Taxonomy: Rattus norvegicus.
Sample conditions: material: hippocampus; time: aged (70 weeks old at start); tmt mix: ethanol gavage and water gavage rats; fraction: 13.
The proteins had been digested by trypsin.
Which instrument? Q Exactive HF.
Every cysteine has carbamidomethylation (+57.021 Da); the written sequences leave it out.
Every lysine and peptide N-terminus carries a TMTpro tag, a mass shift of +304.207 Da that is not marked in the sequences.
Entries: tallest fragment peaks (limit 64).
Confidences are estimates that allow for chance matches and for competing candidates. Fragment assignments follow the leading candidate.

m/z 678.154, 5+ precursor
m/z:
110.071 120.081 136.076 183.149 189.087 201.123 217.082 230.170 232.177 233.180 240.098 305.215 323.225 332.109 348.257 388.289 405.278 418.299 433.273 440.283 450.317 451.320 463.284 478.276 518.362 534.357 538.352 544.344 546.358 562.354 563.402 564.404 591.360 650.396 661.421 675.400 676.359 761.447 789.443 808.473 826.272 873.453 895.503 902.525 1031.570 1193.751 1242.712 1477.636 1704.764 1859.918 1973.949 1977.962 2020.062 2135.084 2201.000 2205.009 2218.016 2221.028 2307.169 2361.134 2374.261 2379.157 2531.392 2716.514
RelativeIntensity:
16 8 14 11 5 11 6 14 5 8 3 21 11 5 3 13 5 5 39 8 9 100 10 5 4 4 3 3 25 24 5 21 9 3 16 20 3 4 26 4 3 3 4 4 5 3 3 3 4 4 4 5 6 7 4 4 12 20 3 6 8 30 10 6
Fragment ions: 451.320 (y1), 564.404 (y2), 808.473 (y4), 895.503 (y5), 433.273 (b1), 546.358 (b2), 675.400 (b3), 789.443 (b4), 902.525 (b5), 1031.570 (b6), 2020.062 (b11), 2135.084 (b12), 2379.157 (b14), 661.421 (y3-18), 2361.134 (b14-18), 405.278 (a1), 518.362 (a2), 761.447 (a4), 189.087 (internal SE-28), 201.123 (internal IS), 217.082 (internal SE), 332.109 (internal SED), 136.076 (imm. Y), 305.215 (tag ion)
Proposed sequence: QLENLEQQKYDDEDISEDIK, carrying a sodium ion in place of a proton (+21.982 Da) at an undetermined site (prob. 0.90)
From protein: V-type proton ATPase subunit H (Atp6v1h, A0A8I5ZWI2)
Protein positions: 317-336
Taxon: Rattus norvegicus